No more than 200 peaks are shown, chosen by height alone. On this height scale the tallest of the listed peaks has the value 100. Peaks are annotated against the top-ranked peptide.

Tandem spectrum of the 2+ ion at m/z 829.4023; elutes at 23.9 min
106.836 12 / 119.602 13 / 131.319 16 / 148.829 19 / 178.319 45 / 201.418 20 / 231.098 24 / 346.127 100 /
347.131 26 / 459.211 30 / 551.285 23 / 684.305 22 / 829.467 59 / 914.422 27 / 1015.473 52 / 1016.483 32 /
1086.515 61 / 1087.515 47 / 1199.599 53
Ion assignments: [(551.285, "y(4)"), (914.422, "y(7)"), (1015.473, "y(8)"), (1086.515, "y(9)"), (1199.599, "y(10)"), (231.098, "b(2)"), (346.127, "b(3)"), (459.211, "b(4)"), (347.131, "b(3) iso1"), (1016.483, "y(8) iso1"), (1087.515, "y(9) iso1")]
Sequences that fit:
1. TEDLLATFSEFQEK | high
Elemental formula: C74H112N16O27 | Calculated mass: 1656.7883 Da | Precursor error: +1.1 ppm | Cleavages seen: 7 of 13 | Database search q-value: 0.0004 | From protein: R3H and coiled-coil domain-containing protein 1 (R3HCC1, Q9Y3T6) | Residues whose order the peaks leave open: T1-E2, F8-E10, F11-K14

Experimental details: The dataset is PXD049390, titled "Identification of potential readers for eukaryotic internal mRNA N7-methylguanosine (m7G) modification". Biological source: Homo sapiens. Conditions of this sample: strain: HepG2; material: cell lysate; extract: biotinylated RNA probe streptavidin pull-down; fraction: gel band 05. Peptides were generated by digestion with trypsin. Instrument for these spectra: Orbitrap Fusion Lumos.